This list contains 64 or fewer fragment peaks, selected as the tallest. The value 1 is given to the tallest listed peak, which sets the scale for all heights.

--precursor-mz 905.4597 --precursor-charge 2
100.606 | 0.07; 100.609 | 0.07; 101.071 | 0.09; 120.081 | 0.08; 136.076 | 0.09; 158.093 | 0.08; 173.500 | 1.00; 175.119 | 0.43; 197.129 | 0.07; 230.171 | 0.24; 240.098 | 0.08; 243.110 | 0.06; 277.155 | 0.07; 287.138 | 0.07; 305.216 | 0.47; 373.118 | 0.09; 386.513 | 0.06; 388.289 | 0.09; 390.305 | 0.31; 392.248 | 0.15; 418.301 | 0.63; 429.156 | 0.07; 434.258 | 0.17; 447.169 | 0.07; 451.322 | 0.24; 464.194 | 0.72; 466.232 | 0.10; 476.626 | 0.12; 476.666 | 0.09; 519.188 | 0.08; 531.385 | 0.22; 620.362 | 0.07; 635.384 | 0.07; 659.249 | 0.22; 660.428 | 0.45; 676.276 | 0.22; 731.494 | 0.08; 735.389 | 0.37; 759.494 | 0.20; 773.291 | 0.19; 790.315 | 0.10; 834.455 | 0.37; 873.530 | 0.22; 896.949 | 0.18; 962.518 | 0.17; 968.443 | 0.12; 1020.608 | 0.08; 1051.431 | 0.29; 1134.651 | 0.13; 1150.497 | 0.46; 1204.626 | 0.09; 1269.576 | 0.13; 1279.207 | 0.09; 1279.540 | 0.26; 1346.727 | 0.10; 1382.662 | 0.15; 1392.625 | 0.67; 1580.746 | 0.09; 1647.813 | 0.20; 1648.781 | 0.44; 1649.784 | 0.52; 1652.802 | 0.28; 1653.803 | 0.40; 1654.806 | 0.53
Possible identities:
1. [TMTpro]-ILEVNFNPDC[Carbamidomethyl]ER (99%)
Modifications: a TMTpro tag on the N-terminus and carbamidomethylation on C10
Calculated monoisotopic mass: 1808.9052 Da
Mass error: -0.2 ppm
Bond coverage: 9 of 11
Peptide ends: one end was not made by the enzyme
Order not shown by the fragments: P8-D9, C10-E11
Identified fragments: imm F (120.081), y1-NH3 (158.093), y1 (175.119), y2-NH3 (287.138), whole tag (305.216), int PDC[Carbamidomethyl] (373.118), a1 (390.305), b1 (418.301), y3-NH3 (447.169), y3 (464.194), b2 (531.385), y5-NH3 (659.249), b3 (660.428), y5 (676.276), b4 (759.494), y6-NH3 (773.291), y6 (790.315), b5 (873.530), precursor-NH3^2+ (896.949), b6 (1020.608), y8 (1051.431), b7 (1134.651), y9 (1150.497), y10 (1279.540), b9 (1346.727), y11 (1392.625)

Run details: Sample organism: Mus musculus. The proteins were cleaved with trypsin. Which instrument and fragmentation? Orbitrap Fusion and HCD.